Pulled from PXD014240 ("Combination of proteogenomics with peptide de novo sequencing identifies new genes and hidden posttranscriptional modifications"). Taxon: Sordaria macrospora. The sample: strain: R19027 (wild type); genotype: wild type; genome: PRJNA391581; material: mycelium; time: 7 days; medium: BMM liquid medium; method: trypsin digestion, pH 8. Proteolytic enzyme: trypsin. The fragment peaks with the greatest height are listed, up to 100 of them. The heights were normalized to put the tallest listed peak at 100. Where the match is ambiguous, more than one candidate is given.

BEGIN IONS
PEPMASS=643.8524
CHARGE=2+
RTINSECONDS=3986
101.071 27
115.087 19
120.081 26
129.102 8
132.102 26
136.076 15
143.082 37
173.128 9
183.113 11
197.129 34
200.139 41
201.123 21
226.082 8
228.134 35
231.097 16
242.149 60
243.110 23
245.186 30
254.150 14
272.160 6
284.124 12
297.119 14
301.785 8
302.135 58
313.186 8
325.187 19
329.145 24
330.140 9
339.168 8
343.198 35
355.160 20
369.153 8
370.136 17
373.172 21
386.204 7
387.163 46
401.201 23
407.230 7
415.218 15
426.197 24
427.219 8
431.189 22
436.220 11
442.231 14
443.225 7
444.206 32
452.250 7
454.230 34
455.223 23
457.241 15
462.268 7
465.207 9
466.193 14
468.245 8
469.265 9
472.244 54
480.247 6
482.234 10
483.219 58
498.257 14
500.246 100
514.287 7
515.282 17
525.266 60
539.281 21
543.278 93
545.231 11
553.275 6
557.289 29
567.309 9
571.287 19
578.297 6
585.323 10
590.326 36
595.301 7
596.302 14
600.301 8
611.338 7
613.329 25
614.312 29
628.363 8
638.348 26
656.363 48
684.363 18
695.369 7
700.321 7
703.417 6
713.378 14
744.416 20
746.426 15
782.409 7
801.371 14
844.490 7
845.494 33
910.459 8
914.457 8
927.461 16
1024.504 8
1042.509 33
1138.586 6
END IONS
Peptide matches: {"AAVTEAIGSQNLL": "secure, 99%"}
Modified residues: none | Mass error: +1.9 ppm | Share of listed intensity explained: 49% | Backbone bonds with an ion: 9 of 12 | Protein: SGTA homodimerisation domain-containing protein (SMACR_03770, A0A8S8ZHQ7) | Termini: one end was not made by the enzyme
Annotated peaks: 101.07 -> Q immonium | 115.09 -> a2 | 132.10 -> y1 | 143.08 -> b2 | 242.15 -> b3 | 245.19 -> y2 | 254.15 -> int. AVT-H2O | 272.16 -> int. AVT | 284.12 -> int. TEA-H2O | 302.14 -> int. TEA | 325.19 -> b4-H2O | 330.14 -> int. SQN | 343.20 -> b4 | 386.20 -> int. IGSQ | 387.16 -> int. GSQN | 401.20 -> int. AVTE | 415.22 -> int. TEAI | 443.23 -> int. SQNL | 454.23 -> b5-H2O | 472.24 -> b5 | 515.28 -> a6 | 525.27 -> b6-H2O | 543.28 -> b6 | 557.29 -> y5-NH3 | 613.33 -> y6-H2O | 614.31 -> y6-NH3 | 628.36 -> a7 | 638.35 -> b7-H2O | 656.36 -> b7 | 695.37 -> b8-H2O | 713.38 -> b8 | 744.42 -> y7 | 782.41 -> b9-H2O | 910.46 -> b10-H2O | 927.46 -> y9-NH3 | 1024.50 -> b11-H2O | 1042.51 -> b11 | 1138.59 -> b12-NH3